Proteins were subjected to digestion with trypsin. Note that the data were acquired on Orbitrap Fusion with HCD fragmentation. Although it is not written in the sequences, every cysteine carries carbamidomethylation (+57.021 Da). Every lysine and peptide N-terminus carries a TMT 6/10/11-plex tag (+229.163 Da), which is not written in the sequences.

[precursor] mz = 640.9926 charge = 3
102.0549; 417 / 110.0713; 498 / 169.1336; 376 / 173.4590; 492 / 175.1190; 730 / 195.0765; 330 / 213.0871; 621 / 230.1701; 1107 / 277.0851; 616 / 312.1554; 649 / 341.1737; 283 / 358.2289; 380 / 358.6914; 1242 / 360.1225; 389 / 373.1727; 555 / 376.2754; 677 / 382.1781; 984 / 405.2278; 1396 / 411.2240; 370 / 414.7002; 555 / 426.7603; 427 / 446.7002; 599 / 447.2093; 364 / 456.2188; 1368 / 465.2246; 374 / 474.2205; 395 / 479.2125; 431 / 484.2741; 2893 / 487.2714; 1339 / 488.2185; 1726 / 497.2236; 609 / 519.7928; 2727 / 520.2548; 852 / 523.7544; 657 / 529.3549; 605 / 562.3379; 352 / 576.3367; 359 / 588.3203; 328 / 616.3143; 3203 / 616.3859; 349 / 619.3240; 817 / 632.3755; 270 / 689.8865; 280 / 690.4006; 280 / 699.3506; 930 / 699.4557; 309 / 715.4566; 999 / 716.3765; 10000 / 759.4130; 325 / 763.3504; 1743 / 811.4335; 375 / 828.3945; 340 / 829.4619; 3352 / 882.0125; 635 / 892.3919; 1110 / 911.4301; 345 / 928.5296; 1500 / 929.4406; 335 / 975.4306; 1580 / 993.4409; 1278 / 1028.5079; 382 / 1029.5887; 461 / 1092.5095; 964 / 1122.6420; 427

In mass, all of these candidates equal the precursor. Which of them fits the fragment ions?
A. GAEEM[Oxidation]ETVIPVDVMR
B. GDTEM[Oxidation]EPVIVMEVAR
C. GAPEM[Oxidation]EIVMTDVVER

Select A (GAEEM[Oxidation]ETVIPVDVMR). Matches among the b and y ions: 15 for A, 1 for B and 2 for C.

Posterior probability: 99%
Matched peaks:
175.12 y1
405.23 y3
520.25 y4
619.32 y5
716.38 y6
358.69 y6^2
829.46 y7
928.53 y8
358.23 b2
487.27 b3
616.31 b4
763.35 b5
892.39 b6
993.44 b7
1092.51 b8
699.35 y6-17
828.39 b6-64
929.44 b7-64
975.43 b7-18
1028.51 b8-64
588.32 a4
277.09 internal EM[Oxidation]
312.16 internal PVD
411.22 internal PVDV
102.05 imm. E
230.17 whole tag